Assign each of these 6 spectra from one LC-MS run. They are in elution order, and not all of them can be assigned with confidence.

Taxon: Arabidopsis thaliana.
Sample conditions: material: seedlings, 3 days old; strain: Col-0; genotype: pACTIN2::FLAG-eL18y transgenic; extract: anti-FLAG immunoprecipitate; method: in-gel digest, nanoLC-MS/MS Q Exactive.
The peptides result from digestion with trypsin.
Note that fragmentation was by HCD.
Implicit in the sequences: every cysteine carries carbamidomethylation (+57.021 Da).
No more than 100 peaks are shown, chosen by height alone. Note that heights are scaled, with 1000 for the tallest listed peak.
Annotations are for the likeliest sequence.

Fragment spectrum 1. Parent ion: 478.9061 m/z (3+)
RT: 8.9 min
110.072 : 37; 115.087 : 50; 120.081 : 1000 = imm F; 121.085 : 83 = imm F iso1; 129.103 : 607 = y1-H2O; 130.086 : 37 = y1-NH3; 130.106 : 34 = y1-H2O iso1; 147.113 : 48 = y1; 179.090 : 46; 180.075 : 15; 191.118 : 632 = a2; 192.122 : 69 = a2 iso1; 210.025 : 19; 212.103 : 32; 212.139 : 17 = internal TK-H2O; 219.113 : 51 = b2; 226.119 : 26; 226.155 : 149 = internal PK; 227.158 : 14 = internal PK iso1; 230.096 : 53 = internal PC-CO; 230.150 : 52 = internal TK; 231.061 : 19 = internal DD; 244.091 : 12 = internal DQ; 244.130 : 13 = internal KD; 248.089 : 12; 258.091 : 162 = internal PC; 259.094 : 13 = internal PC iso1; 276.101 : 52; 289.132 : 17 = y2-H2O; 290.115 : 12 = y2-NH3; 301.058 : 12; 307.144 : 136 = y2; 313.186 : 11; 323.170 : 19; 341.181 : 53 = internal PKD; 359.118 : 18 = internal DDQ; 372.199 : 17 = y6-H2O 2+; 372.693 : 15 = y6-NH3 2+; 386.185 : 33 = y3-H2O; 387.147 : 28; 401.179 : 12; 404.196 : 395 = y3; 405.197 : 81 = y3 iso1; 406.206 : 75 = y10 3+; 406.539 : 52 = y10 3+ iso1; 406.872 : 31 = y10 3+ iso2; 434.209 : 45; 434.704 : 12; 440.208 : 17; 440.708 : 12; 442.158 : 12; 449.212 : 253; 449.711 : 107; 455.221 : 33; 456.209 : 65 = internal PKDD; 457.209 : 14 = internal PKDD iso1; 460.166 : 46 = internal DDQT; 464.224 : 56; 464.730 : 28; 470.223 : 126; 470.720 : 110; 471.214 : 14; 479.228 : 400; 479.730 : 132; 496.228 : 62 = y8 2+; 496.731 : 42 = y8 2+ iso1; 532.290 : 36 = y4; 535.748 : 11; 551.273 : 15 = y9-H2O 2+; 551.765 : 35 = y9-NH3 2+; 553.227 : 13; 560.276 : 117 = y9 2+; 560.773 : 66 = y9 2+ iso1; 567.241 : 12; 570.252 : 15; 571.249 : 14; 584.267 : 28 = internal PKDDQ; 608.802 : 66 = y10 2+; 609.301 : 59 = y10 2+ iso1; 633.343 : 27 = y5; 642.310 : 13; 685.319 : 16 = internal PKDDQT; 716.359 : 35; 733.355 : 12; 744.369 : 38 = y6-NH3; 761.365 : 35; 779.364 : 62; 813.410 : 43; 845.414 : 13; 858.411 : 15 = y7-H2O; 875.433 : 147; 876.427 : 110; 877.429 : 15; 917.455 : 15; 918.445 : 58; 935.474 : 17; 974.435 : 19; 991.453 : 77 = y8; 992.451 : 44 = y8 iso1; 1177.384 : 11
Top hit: AFPKDDQTKPCK 99%

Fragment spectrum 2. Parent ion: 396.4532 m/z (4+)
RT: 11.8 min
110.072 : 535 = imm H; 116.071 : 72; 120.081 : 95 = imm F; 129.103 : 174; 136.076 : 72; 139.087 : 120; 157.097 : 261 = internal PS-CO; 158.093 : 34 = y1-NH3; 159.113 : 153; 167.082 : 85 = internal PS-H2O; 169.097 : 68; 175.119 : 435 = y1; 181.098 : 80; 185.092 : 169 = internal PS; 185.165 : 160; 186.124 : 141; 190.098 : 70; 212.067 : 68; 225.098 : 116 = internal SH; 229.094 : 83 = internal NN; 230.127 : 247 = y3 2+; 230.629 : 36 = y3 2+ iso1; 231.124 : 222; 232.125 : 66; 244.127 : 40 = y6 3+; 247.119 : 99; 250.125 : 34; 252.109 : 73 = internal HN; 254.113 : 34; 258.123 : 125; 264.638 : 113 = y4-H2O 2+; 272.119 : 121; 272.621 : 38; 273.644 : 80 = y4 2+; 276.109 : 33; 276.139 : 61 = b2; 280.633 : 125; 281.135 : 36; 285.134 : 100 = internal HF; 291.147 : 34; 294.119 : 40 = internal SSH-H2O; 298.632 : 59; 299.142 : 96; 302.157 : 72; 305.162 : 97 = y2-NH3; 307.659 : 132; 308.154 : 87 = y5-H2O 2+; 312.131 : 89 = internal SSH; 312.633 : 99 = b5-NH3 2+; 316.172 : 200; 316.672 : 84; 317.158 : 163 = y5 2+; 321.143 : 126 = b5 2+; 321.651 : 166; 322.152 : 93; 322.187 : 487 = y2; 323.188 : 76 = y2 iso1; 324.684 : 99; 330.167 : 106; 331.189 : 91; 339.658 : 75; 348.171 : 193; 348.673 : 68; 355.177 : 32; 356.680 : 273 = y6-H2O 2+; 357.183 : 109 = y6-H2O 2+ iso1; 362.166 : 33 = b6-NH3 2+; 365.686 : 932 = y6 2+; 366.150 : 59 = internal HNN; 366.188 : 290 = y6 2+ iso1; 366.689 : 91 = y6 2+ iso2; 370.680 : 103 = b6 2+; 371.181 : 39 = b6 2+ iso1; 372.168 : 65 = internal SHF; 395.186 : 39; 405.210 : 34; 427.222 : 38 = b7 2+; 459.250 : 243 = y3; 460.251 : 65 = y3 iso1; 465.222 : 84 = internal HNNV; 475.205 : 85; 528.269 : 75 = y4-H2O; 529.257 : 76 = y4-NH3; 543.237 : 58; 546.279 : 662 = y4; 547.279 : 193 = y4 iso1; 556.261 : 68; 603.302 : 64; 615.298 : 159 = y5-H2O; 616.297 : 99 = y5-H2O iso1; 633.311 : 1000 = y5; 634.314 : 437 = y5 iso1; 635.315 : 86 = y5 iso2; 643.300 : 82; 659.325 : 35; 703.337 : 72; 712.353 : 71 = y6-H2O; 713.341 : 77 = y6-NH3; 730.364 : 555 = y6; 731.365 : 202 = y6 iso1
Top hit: M(ox)KHNNVIPSSHFR 99%

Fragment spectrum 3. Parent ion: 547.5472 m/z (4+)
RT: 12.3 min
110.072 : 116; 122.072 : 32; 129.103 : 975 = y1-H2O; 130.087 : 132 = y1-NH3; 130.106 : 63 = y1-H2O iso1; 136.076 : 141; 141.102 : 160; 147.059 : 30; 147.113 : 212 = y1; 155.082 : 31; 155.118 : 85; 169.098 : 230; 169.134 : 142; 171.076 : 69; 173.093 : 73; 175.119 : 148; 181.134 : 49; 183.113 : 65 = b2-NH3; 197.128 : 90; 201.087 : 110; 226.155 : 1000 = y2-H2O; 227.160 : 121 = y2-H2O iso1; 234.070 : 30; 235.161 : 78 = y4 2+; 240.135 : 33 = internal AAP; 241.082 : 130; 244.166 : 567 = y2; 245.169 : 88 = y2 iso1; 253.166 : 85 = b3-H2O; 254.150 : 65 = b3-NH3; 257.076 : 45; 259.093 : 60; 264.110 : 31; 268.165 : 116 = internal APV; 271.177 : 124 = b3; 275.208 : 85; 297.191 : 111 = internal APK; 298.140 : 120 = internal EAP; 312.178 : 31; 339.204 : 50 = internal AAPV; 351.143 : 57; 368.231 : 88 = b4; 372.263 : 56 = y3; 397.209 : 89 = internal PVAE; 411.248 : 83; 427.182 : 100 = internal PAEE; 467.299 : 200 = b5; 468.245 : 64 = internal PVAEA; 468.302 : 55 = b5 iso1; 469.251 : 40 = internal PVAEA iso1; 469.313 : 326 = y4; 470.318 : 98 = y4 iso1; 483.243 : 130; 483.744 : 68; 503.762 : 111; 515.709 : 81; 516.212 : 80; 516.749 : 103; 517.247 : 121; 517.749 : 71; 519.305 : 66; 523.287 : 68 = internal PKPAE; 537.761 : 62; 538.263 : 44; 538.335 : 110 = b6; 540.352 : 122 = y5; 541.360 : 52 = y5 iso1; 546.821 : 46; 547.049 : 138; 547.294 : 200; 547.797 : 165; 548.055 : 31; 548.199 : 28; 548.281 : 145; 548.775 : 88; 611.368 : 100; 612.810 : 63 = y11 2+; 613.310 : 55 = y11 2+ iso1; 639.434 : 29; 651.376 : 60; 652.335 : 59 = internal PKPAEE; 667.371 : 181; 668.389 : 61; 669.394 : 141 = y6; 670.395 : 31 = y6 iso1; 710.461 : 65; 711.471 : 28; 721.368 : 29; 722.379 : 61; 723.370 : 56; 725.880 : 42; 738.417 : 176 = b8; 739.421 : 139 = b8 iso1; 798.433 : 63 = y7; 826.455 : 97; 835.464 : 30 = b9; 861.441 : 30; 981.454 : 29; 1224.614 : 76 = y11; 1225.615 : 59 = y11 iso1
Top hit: KAAPVAEAPKPAEEEEAPKPK 99%

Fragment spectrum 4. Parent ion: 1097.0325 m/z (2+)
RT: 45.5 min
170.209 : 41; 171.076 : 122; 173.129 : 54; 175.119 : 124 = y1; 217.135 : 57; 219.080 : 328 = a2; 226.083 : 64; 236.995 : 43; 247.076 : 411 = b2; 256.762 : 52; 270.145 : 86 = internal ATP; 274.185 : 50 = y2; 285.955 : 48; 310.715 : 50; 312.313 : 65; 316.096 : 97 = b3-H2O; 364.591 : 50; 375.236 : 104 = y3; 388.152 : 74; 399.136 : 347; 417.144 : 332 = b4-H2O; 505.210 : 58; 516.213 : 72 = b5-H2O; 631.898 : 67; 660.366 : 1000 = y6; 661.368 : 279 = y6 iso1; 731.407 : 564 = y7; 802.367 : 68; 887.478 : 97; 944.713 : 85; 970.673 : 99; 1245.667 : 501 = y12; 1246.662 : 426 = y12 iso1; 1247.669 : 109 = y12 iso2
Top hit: DMSTVQNATPFNGVAPSTTVR 90%

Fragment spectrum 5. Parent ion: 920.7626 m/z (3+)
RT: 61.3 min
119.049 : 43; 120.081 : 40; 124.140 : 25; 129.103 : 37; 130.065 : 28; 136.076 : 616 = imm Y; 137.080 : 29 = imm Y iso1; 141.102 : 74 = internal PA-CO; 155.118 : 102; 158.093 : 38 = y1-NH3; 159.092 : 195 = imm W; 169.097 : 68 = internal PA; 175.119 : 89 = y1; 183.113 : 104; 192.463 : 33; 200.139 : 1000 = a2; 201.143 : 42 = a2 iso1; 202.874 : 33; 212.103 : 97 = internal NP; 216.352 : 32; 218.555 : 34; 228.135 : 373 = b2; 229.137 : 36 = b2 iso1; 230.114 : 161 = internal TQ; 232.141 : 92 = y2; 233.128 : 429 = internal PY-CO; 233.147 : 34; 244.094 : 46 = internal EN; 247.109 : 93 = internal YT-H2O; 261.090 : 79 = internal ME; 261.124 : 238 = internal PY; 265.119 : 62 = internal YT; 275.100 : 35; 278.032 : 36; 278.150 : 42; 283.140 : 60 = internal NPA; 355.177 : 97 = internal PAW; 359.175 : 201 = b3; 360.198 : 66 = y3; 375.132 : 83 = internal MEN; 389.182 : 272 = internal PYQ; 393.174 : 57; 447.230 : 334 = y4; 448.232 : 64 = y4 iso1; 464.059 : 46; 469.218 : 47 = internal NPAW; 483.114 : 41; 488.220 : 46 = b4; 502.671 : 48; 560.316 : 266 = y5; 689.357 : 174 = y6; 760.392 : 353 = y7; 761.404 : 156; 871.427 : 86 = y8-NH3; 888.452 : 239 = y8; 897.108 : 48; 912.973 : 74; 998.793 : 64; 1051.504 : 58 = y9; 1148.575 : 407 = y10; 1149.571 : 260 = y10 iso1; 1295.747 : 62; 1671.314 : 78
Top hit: NIMENPAWYTQYTPYQAEISQGR 99%

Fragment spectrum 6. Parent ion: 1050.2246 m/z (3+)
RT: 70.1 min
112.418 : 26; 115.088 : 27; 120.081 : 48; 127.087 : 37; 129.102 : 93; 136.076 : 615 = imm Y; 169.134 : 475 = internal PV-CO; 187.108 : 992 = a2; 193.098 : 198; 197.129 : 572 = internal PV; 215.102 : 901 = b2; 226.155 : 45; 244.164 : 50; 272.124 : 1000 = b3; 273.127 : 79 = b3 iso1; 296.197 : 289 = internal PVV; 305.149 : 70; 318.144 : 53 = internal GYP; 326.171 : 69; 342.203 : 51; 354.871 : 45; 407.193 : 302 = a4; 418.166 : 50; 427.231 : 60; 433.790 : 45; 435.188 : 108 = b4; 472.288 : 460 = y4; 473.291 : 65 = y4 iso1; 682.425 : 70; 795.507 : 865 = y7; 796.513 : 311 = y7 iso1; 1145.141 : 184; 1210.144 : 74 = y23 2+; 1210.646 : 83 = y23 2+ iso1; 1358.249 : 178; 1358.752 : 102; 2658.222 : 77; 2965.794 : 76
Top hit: DVGYPVVMGSGVAAASTYLQHHIPLIPSRI 60%; or other 40%